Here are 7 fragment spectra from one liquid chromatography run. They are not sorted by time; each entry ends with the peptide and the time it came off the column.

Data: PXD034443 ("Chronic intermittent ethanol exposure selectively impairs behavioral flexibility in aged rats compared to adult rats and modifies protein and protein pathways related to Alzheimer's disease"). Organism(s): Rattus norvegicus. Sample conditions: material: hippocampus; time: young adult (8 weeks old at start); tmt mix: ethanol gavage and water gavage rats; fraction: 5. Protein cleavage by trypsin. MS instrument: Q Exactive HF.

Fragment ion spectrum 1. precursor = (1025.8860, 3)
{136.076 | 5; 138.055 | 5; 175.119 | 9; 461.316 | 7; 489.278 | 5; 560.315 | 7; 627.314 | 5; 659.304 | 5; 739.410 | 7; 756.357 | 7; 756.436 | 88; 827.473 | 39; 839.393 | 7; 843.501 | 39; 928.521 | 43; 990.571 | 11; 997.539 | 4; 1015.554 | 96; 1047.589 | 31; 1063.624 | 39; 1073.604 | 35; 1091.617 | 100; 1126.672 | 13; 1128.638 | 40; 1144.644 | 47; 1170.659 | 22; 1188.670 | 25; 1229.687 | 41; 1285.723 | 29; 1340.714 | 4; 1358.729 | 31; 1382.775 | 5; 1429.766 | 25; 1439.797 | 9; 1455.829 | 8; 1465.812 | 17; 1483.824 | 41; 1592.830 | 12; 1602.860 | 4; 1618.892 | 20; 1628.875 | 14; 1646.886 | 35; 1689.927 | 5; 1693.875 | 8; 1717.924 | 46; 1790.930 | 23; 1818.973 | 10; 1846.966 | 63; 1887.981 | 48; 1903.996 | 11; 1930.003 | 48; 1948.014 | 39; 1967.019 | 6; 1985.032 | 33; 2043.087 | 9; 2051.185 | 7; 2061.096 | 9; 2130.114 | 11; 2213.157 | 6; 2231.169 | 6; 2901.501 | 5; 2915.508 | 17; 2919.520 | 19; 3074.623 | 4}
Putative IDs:
1) [TMTpro]-RPLGN[Deamidated]FTPPPTYAETLSTAPVASQVR | probable
Peaks accounted for:
y1 +R 175.119
y4 +SQV 489.278
y5 +A 560.315
y7 +PV 756.436
y8 +A 827.473
y9 +T 928.521
y10 +S 1015.554
y11 +L 1128.638
y12 +T 1229.687
y13 +E 1358.729
y14 +A 1429.766
y15 +Y 1592.830
y16 +T 1693.875
y17 +P 1790.930
y18 +P 1887.981
y19 +P 1985.032
b1 +[TMTpro]-R 461.316
b5 843.501
b6 +F 990.571
b7 +T 1091.617
b8 +P 1188.670
b9 +P 1285.723
b10 +P 1382.775
b11 +T 1483.824
b12 +Y 1646.886
b13 +A 1717.924
b14 +E 1846.966
b15 +T 1948.014
b16 +L 2061.096
y7-NH3 739.410
y10-H2O 997.539
y13-H2O 1340.714
y19-H2O 1967.019
b7-H2O 1073.604
b8-H2O 1170.659
b11-H2O 1465.812
b12-H2O 1628.875
b15-H2O 1930.003
b16-H2O 2043.087
b17-H2O 2130.114
b18-H2O 2231.169
a7 1063.624
a11 1455.829
a12 1618.892
a13 1689.927
a14 1818.973
int(PPPTYA) 627.314
int(PPTYAE) 659.304
imm(Y) 136.076
Elution time: 86.0 minutes

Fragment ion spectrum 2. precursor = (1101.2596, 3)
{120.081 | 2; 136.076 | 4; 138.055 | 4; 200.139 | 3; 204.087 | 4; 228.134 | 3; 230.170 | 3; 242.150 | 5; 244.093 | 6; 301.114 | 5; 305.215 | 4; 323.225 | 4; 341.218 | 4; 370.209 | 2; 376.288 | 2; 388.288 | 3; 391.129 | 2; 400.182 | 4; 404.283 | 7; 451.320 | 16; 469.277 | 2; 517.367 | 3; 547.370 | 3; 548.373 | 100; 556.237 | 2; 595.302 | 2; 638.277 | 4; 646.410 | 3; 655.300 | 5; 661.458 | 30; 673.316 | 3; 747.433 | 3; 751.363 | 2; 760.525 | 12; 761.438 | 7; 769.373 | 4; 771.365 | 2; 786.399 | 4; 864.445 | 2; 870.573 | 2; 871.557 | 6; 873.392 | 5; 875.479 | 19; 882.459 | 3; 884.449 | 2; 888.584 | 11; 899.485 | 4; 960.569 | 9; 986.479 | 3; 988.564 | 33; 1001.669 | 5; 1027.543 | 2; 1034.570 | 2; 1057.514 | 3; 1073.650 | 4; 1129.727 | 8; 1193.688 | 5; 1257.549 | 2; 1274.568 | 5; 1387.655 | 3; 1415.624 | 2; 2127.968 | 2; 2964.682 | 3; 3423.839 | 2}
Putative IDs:
1) NEGVSSVLLGASNAEQLM[Oxidation]ENIGAIQVLPK[TMTpro] | secure
Peaks accounted for:
y1 +K[TMTpro] 451.320
y2 +P 548.373
y3 +L 661.458
y4 +V 760.525
y5 +Q 888.584
y6 +I 1001.669
y8 +GA 1129.727
b2 +NE 244.093
b3 +G 301.114
b4 +V 400.182
b7 +SSV 673.316
b8 +L 786.399
b9 +L 899.485
b11 +GA 1027.543
y5-NH3 871.557
b6-H2O 556.237
b7-H2O 655.300
b8-NH3 769.373
b9-NH3 882.459
int(NI-CO) 200.139
int(NI) 228.134
int(QL) 242.150
int(IQV) 341.218
int(GAIQ) 370.209
int(M[Oxidation]EN) 391.129
cleaved tag 305.215
Elution time: 104.5 minutes

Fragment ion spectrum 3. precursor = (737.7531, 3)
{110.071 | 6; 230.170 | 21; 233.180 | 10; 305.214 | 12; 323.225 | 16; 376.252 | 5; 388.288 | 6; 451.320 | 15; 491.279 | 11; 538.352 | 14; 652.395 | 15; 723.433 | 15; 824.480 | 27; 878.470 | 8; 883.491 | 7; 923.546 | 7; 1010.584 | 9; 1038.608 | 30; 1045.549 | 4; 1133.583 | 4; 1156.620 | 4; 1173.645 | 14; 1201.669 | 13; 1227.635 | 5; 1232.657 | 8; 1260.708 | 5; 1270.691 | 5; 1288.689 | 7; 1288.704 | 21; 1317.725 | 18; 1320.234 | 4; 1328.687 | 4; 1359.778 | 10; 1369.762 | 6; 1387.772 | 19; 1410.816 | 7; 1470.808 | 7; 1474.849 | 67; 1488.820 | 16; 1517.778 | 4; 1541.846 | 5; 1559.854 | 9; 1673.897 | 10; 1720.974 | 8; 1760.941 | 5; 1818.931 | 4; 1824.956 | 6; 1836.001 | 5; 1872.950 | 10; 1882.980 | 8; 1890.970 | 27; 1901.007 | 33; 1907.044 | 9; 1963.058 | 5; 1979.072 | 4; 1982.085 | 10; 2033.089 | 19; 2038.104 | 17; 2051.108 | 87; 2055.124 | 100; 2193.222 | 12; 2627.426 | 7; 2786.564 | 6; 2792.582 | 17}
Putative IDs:
1) [TMTpro]-ADK[TMTpro]DYSVTANSK[TMTpro] | secure
Peaks accounted for:
y1 +K[TMTpro] 451.320
y2 +S 538.352
y3 +N 652.395
y4 +A 723.433
y5 +T 824.480
y6 +V 923.546
y7 +S 1010.584
y8 +Y 1173.645
y10 +K[TMTpro]D 1720.974
y11 +D 1836.001
b1 +[TMTpro]-A 376.252
b2 +D 491.279
b4 +K[TMTpro]D 1038.608
b5 +Y 1201.669
b6 +S 1288.704
b7 +V 1387.772
b8 +T 1488.820
b9 +A 1559.854
b10 +N 1673.897
b11 +S 1760.941
y8-NH3 1156.620
b6-H2O 1270.691
b7-H2O 1369.762
b8-H2O 1470.808
b9-H2O 1541.846
a6 1260.708
a7 1359.778
cleaved tag 305.214
Elution time: 48.2 minutes

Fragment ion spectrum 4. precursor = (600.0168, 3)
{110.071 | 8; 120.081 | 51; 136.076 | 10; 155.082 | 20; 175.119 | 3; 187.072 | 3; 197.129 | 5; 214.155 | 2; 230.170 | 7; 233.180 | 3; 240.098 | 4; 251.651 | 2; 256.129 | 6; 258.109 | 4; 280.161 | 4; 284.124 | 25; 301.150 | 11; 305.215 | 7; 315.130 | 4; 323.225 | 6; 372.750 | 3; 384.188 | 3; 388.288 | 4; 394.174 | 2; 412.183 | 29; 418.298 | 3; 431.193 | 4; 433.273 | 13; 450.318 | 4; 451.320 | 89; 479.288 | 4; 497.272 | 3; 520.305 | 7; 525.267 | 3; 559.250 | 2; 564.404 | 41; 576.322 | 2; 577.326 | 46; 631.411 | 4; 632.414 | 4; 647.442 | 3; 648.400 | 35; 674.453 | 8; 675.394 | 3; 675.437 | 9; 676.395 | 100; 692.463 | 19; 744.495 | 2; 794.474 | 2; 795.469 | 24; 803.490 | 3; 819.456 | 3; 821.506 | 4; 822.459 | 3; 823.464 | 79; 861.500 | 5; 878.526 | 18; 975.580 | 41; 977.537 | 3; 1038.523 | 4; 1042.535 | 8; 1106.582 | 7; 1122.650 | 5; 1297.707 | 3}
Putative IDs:
1) [TMTpro]-QSGVFPGEQIK[TMTpro] | secure
Peaks accounted for:
y1 +K[TMTpro] 451.320
y2 +I 564.404
y3 +Q 692.463
y4 +E 821.506
y5 +G 878.526
y6 +P 975.580
y7 +F 1122.650
b1 +[TMTpro]-Q 433.273
b2 +S 520.305
b3 +G 577.326
b4 +V 676.395
b5 +F 823.464
b7 +PG 977.537
b8 +E 1106.582
y3-H2O 674.453
y3-NH3 675.437
y4-H2O 803.490
y5-NH3 861.500
y6-H2O 2+ 479.288
a4 648.400
a5 795.469
int(PG) 155.082
int(GE) 187.072
int(EQ-H2O) 240.098
int(EQ) 258.109
int(PGE) 284.124
int(GEQ) 315.130
int(PGEQ) 412.183
int(FPGE) 431.193
int(PGEQI) 525.267
imm(F) 120.081
cleaved tag 305.215
Elution time: 70.1 minutes

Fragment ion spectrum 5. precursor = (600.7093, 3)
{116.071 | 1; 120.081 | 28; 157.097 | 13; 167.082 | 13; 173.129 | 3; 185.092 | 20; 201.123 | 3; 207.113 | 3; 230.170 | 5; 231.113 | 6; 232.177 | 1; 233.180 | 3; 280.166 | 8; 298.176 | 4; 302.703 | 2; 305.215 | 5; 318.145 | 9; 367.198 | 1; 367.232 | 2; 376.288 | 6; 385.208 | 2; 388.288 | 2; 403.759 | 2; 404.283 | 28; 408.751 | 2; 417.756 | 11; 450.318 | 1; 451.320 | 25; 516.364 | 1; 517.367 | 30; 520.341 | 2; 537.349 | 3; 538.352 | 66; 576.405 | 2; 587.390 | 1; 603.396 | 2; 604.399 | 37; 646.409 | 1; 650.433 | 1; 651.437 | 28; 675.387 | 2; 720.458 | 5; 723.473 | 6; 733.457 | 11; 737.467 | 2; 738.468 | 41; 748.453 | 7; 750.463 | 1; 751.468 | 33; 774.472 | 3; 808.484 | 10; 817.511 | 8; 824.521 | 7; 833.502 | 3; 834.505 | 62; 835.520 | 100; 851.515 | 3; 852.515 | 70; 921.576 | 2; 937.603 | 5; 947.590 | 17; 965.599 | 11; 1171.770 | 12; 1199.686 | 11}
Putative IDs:
1) [TMTpro]-VLSFTIPSLSK[TMTpro] | secure
Peaks accounted for:
y1 +K[TMTpro] 451.320
y2 +S 538.352
y3 +L 651.437
y4 +S 738.468
y5 +P 835.520
b1 +[TMTpro]-V 404.283
b2 +L 517.367
b3 +S 604.399
b4 +F 751.468
b5 +T 852.515
b6 +I 965.599
y2-H2O 520.341
y4-H2O 720.458
y5-H2O 817.511
b4-H2O 733.457
b5-H2O 834.505
b6-H2O 947.590
a1 376.288
a3 576.405
a4 723.473
a5 824.521
a6 937.603
int(PS-CO) 157.097
int(PS-H2O) 167.082
int(LS-CO) 173.129
int(PS) 185.092
int(LS) 201.123
int(IPS-H2O) 280.166
int(IPS) 298.176
int(PSLS) 385.208
imm(F) 120.081
cleaved tag 305.215
Elution time: 102.4 minutes

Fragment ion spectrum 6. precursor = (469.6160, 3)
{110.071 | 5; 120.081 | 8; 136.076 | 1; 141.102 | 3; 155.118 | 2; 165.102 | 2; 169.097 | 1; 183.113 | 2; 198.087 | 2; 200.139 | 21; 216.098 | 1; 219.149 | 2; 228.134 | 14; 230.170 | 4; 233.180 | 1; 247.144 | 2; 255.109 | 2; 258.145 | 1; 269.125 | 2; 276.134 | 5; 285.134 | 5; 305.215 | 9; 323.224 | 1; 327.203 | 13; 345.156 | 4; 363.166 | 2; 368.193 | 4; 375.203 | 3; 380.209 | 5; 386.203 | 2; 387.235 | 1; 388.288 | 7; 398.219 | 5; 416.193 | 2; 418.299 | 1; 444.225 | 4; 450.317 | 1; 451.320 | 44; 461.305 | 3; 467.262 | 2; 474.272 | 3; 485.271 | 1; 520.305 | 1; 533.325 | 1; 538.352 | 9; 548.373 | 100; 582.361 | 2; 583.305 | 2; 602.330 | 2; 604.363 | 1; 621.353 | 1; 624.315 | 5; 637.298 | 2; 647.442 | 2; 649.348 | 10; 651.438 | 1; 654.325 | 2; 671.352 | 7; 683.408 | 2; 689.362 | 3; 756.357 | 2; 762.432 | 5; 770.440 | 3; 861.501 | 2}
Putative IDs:
1) NIVFQSAVPK[TMTpro] | secure
Peaks accounted for:
y1 +K[TMTpro] 451.320
y2 +P 548.373
y3 +V 647.442
b2 +NI 228.134
b3 +V 327.203
b4 +F 474.272
b5 +Q 602.330
b6 +S 689.362
b6-H2O 671.352
a2 200.139
int(QS-H2O) 198.087
int(QS) 216.098
int(VF-CO) 219.149
int(VF) 247.144
int(SAV) 258.145
int(FQ) 276.134
int(FQS-H2O) 345.156
int(FQS) 363.166
int(VFQ) 375.203
int(QSAV) 386.203
imm(F) 120.081
cleaved tag 305.215
Elution time: 68.9 minutes

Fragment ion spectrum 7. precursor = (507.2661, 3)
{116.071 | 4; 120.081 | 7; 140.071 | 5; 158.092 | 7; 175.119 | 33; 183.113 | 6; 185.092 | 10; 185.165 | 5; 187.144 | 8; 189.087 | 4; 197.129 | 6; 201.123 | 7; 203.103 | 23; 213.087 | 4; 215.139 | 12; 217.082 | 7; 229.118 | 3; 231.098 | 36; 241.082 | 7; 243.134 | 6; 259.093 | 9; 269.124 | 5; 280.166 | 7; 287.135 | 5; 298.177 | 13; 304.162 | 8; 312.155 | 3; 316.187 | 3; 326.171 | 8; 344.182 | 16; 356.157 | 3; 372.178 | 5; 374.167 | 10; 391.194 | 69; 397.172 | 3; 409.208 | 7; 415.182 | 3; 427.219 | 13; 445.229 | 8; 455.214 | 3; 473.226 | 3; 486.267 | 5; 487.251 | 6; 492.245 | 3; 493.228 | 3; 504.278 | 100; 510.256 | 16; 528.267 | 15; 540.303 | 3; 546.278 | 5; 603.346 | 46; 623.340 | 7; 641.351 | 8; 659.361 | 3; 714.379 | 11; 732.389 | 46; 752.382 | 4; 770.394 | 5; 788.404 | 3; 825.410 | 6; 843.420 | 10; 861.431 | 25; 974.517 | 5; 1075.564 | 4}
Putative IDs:
1) TELTTLEEVLSER | secure
Peaks accounted for:
y1 +R 175.119
y2 +E 304.162
y3 +S 391.194
y4 +L 504.278
y5 +V 603.346
y6 +E 732.389
y7 +E 861.431
y8 +L 974.517
y9 +T 1075.564
b2 +TE 231.098
b3 +L 344.182
b4 +T 445.229
b5 +T 546.278
b6 +L 659.361
b7 +E 788.404
y1-NH3 158.092
y2-NH3 287.135
y3-NH3 374.167
y4-H2O 486.267
y4-NH3 487.251
y6-H2O 714.379
y7-H2O 843.420
b2-H2O 213.087
b3-H2O 326.171
b4-H2O 427.219
b5-H2O 528.267
b6-H2O 641.351
b7-H2O 770.394
a2 203.103
a3 316.187
int(LS-H2O) 183.113
int(LT-CO) 187.144
int(SE-CO) 189.087
int(LT-H2O) 197.129
int(LS) 201.123
int(LT) 215.139
int(SE) 217.082
int(EV) 229.118
int(EE-H2O) 241.082
int(EL) 243.134
int(EE) 259.093
int(LEE) 372.178
int(TLEE) 473.226
Elution time: 94.0 minutes